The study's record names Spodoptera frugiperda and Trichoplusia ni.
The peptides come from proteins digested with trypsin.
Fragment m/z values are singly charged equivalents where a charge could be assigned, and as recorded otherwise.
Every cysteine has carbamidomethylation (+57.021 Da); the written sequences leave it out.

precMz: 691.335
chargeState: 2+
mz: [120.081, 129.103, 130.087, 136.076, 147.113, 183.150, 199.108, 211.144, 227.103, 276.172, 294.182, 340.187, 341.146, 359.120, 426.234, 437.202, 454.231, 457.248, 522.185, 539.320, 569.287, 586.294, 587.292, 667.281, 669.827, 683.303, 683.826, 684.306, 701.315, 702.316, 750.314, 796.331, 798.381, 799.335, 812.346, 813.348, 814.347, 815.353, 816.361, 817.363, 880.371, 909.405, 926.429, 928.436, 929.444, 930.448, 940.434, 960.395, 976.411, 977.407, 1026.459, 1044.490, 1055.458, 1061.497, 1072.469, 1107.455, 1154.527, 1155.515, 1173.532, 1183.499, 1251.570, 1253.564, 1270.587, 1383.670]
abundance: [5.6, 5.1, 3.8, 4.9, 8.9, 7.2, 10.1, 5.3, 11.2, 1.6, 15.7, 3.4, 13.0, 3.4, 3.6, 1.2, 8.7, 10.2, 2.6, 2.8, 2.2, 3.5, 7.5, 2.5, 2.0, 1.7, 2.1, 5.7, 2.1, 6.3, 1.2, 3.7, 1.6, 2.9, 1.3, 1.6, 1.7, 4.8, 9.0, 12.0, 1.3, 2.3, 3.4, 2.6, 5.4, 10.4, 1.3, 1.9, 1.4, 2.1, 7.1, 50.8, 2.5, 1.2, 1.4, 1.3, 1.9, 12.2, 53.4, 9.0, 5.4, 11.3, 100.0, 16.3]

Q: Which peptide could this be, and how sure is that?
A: LPENLNDEYFK, 99%

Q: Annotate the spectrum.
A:
y1: 147.113
y2: 294.182
y3: 457.248
y4: 586.294
y5: 701.315
y6: 815.353
y7: 928.436
b2: 211.144
b3: 340.187
b4: 454.231
y1-H2O: 129.103
y1-NH3: 130.087
y2-H2O: 276.172
y5-H2O: 683.303
b4-NH3: 437.202
a2: 183.150
a4: 426.234
F immonium: 120.081
Y immonium: 136.076

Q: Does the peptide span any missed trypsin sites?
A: There are none.

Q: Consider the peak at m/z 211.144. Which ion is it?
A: The ion observed at m/z 211.144 is b2. It represents the first 2 residues (LP), charge 1+.